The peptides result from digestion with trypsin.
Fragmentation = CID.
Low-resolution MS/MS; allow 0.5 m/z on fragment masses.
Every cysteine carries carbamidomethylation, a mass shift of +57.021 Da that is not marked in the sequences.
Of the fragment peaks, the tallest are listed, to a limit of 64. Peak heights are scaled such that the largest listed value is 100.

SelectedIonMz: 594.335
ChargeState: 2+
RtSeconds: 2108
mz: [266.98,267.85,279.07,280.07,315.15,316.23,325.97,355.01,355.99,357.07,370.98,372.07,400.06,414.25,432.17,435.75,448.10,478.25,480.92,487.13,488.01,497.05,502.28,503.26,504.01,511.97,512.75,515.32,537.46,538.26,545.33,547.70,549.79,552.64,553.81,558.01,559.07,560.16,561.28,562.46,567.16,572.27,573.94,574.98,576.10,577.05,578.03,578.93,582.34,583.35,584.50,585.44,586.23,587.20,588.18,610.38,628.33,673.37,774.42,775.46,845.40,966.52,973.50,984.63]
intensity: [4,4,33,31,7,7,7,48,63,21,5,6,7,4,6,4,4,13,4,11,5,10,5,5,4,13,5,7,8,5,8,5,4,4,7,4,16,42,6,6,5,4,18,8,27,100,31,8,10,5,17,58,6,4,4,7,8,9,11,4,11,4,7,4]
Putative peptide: LTQATLGAEVGK [0.99]
Modified residues: none
Elemental formula: C51H90N14O18
Explained intensity: 27%
Bonds covered: 8 of 11
Order not fixed by the main ion series: L1-T2, E9-V10, G11-K12
Annotation:
315.15 → a3
432.17 → y4
478.25 → y10-H2O++
487.13 → y10++ or a5
503.26 → y5
515.32 → b5
560.16 → y6
561.28 → y6 M+1
585.44 → prec-H2O++
610.38 → b6-H2O
628.33 → b6
673.37 → y7
774.42 → y8
775.46 → y8 M+1
845.40 → y9
966.52 → b10-H2O
973.50 → y10
984.63 → b10